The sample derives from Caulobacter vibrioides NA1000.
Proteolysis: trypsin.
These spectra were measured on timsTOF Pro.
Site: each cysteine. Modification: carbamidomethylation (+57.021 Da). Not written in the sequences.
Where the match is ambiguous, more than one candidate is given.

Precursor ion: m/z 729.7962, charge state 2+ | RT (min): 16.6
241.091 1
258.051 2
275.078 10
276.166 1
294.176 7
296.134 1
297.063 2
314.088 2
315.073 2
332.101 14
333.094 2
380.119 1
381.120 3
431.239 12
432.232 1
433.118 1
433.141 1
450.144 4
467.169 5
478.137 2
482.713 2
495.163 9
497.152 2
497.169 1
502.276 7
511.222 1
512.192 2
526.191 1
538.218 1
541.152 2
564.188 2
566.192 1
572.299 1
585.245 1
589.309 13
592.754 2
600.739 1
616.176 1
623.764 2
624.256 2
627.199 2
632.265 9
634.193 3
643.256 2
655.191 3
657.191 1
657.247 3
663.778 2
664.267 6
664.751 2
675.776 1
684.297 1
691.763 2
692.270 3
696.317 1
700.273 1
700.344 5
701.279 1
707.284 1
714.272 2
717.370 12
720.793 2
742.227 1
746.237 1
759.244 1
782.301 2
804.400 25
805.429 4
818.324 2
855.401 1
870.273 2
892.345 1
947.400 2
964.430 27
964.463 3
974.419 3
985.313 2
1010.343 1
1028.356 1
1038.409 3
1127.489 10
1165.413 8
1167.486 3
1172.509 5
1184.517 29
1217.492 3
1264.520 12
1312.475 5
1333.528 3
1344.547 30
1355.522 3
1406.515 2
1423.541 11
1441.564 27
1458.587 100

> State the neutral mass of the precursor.
1457.578 Da; that is (m/z − 1.00728) times 2.

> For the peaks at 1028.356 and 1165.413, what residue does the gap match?
gap=137.057; residue=histidine (H); residue mass=137.059

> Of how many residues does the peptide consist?
Its length is 12 residues.

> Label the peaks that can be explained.
258.051  b2-NH3
275.078  b2
294.176  y2
296.134  SAH internal
314.088  b3-H2O
315.073  b3-NH3
332.101  b3
381.120  CGY internal
431.239  y3
467.169  a4
478.137  b4-NH3
482.713  y8^2
495.163  b4
502.276  y4
541.152  CGYC internal
589.309  y5
592.754  y10^2
627.199  a5
655.191  b5
663.778  y11-H2O^2
664.267  y11-NH3^2
700.344  y6-NH3
717.370  y6
720.793  parent-H2O^2
742.227  b6
804.400  y7
870.273  b7
947.400  y8-NH3
964.430  y8
1010.343  b9-H2O
1028.356  b9
1127.489  y9
1165.413  b10
1167.486  y10-NH3
1184.517  y10
1312.475  b11
1344.547  y11
1458.587  parent

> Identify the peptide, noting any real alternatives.
NCGYCSQSAHFK
Confidence: confident, 99%

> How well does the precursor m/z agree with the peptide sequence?
By calculation the m/z is 729.7981, which means an error of -2.6 ppm.

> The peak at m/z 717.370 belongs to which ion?
The peak at m/z 717.370 is assigned to y6, which represents the last 6 residues (QSAHFK), charge 1+.

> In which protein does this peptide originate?
Biotin synthase (bioB, B8H640), residues 61 to 72.

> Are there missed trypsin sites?
No site was missed.